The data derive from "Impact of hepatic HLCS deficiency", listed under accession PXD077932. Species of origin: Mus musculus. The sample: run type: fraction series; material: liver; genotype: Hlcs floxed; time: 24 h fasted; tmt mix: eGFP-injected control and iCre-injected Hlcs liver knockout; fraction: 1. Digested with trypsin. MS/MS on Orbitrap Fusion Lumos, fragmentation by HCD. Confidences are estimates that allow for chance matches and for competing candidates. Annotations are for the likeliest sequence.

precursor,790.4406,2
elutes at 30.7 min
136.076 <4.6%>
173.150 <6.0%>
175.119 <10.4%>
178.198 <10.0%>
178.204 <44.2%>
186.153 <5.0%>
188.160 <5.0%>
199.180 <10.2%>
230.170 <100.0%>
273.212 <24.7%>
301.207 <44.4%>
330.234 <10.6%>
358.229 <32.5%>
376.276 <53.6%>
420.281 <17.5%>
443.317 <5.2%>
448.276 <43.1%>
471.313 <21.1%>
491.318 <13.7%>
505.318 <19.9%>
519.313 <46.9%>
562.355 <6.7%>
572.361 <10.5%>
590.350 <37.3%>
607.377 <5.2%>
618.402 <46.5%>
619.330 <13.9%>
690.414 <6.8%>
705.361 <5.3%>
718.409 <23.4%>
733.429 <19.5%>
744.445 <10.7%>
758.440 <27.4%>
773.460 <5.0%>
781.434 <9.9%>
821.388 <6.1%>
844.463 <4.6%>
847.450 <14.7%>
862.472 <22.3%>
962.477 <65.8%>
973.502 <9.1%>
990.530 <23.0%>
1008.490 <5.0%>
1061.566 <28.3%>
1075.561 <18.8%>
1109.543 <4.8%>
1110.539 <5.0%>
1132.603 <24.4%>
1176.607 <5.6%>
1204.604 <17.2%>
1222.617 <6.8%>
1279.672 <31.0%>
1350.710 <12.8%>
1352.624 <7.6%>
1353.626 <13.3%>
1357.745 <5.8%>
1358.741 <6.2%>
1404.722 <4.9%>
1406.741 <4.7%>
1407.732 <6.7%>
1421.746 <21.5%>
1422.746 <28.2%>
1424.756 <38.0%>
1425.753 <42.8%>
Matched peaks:
y1 +K[+229.1629]: 376.276
y2 +E: 505.318
y3 +L: 618.402
y4 +D: 733.429
y5 +E: 862.472
y6 +Q: 990.530
y7 +A: 1061.566
y8 +A: 1132.603
y9 +F: 1279.672
b1 +[+229.1629]-A: 301.207
b2 +F: 448.276
b3 +A: 519.313
b4 +A: 590.350
b5 +Q: 718.409
b6 +E: 847.450
b7 +D: 962.477
b8 +L: 1075.561
b9 +E: 1204.604
y5-H2O: 844.463
y6-NH3: 973.502
a1: 273.212
a2: 420.281
a3: 491.318
a4: 562.355
a5: 690.414
a9: 1176.607
parent-H2O++: 781.434
whole tag: 230.170
Ranked matches:
1. [+229.1629]-AFAAQEDLEK[+229.1629]: 0.99
PTMs: a TMT 6/10/11-plex tag on the N-terminus and a TMT 6/10/11-plex tag on K10
Formula: C65[13C]8H116N14[15N]2O22
Theoretical neutral mass: 1578.8659 Da
Matched intensity: 63%
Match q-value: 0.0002
Organism: Mus musculus
Neutral mass: 1578.867 Da
Residues whose order the peaks leave open: none